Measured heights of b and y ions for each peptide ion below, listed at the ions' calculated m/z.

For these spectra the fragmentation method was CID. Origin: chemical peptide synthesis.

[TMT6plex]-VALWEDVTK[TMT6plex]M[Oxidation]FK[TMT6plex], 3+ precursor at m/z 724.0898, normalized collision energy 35
329.239 24 b1
376.276 11 y1
400.276 22 b2
513.360 29 b3
514.322 16 y4(2+)
523.344 17 y2
564.846 13 y5(2+)
614.380 81 y6(2+)
670.380 11 y3
671.894 29 y7(2+)
699.439 11 b4
736.415 11 y8(2+)
750.945 27 b9(2+)
824.463 11 b10(2+)
828.482 14 b5
829.455 36 y9(2+)
885.997 17 y10(2+)
897.997 10 b11(2+)
921.515 56 y11(2+)
943.509 100 b6
1027.637 2 y4
1042.577 8 b7
1128.685 3 y5
1143.625 5 b8

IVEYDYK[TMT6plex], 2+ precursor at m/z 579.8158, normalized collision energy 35
213.160 26 b2
342.202 30 b3
376.276 100 y1
409.218 3 y4(2+)
473.740 37 y5(2+)
505.266 34 b4
523.274 17 y6(2+)
539.339 72 y2
620.293 39 b5
654.366 70 y3
783.356 31 b6
817.429 69 y4
946.472 68 y5
1045.540 1 y6

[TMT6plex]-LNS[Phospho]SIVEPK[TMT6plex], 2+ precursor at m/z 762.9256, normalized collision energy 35
343.254 8 b1
376.276 14 y1
457.297 8 b2
473.328 100 y2
591.802 2 y8(2+)
602.371 20 y3
624.296 2 b3
701.440 25 y4
711.328 2 b4
814.524 6 y5
824.412 11 b5
901.556 37 y6
923.480 19 b6
1052.523 51 b7
1068.554 2 y7
1149.575 3 b8
1182.597 2 y8

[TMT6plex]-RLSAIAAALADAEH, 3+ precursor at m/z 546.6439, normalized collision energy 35
156.077 3 y1
285.119 2 y2
329.216 2 b4(2+)
356.156 7 y3
386.271 4 b1
421.276 6 b6(2+)
456.795 11 b7(2+)
471.183 3 y4
492.314 21 b8(2+)
548.856 2 b9(2+)
584.374 14 b10(2+)
641.888 87 b11(2+)
655.305 5 y6
677.406 31 b12(2+)
726.342 3 y7
741.927 100 b13(2+)
770.509 2 b5
797.379 2 y8
841.546 2 b6
868.416 1 y9
912.583 2 b7
983.620 3 b8

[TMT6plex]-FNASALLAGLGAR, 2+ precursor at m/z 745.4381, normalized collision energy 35
303.178 3 y3
377.239 39 b1
416.262 5 y4
464.782 3 y10(2+)
473.283 25 y5
491.282 47 b2
500.301 1 y11(2+)
544.320 25 y6
557.322 1 y12(2+)
562.319 29 b3
649.351 31 b4
657.404 25 y7
720.388 56 b5
770.488 26 y8
833.472 80 b6
841.525 31 y9
928.557 62 y10
946.556 49 b7
999.595 43 y11
1017.593 34 b8
1074.615 31 b9
1113.637 100 y12
1187.699 14 b10
1244.720 10 b11
1315.757 15 b12